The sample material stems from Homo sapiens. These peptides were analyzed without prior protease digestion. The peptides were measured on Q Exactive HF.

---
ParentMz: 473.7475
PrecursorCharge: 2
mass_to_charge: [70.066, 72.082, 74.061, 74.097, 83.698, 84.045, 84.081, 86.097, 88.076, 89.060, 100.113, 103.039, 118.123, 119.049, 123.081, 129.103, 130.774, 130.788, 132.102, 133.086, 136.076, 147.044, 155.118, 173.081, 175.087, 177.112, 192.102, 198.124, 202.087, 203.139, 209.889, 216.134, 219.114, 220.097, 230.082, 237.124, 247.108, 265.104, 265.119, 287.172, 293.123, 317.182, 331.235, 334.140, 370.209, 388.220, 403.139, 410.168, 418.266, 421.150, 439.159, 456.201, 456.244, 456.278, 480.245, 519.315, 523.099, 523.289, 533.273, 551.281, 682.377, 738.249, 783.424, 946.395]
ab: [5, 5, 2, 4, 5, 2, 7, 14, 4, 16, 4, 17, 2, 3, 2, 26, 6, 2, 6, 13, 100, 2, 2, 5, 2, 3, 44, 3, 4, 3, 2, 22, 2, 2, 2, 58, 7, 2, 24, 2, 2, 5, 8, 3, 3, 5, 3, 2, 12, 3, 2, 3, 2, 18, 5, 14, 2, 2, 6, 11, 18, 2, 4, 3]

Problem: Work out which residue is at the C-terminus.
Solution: Leucine or isoleucine (L/I)

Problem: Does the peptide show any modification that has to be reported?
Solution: None.

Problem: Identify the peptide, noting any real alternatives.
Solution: YTYTSKAL
Probability: 0.99

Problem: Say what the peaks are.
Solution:
y1	132.102
y2	203.139
y3	331.235
y4	418.266
y5	519.315
y6	682.377
y7	783.424
b2	265.119
b2-H2O	247.108
b3-H2O	410.168
a2	237.124
int SK-H2O	198.124
int SK	216.134
int SKA	287.172
int TSK	317.182
int TSKA	388.220
int YTSK	480.245
Imm-T	74.061
Imm-K-NH3	84.081
Imm-L/I	86.097
Imm-Y	136.076

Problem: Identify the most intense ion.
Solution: The ion Imm-Y accounts for m/z 136.076: the immonium ion of tyrosine.